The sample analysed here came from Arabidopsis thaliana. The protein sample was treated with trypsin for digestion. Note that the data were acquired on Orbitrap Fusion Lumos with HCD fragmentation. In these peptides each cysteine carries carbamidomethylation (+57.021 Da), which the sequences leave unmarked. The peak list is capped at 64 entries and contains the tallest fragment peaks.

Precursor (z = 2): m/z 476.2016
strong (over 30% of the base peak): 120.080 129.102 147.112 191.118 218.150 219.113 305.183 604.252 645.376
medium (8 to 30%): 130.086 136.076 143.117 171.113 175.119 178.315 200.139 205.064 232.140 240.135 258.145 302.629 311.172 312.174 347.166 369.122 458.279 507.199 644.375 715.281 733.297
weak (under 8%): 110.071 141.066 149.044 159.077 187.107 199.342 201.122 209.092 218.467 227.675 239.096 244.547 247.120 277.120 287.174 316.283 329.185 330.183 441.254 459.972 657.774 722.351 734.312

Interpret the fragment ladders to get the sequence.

The precursor, m/z 476.2016 with charge state 2+, has neutral mass 950.389 Da.

y series, C-terminal residue first, counted from water plus a proton (19.018):
y1 175.119: +156.101 = R
y2 232.140: +57.021 = G
y3 347.166: +115.026 = D
y4 507.199: +160.033 = C(+57.02)
y5 604.252: +97.053 = P
y6 733.297: +129.045 = E
Taking the last y ion from MH+ leaves 218.10 = a gap (could be A + F, in either order)

These steps get as far as [gap 218.10]EPCDGR, leaving the gaps open.

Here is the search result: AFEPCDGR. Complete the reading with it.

218.10: AF, 218.106 by calculation
The peptide's calculated mass is 950.392 Da.

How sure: firm
Fragment assignments: 120.080 = F immonium, 175.119 = y1, 191.118 = a2, 219.113 = b2, 232.140 = y2, 302.629 = y5 2+, 347.166 = y3, 507.199 = y4, 604.252 = y5, 715.281 = y6-H2O, 733.297 = y6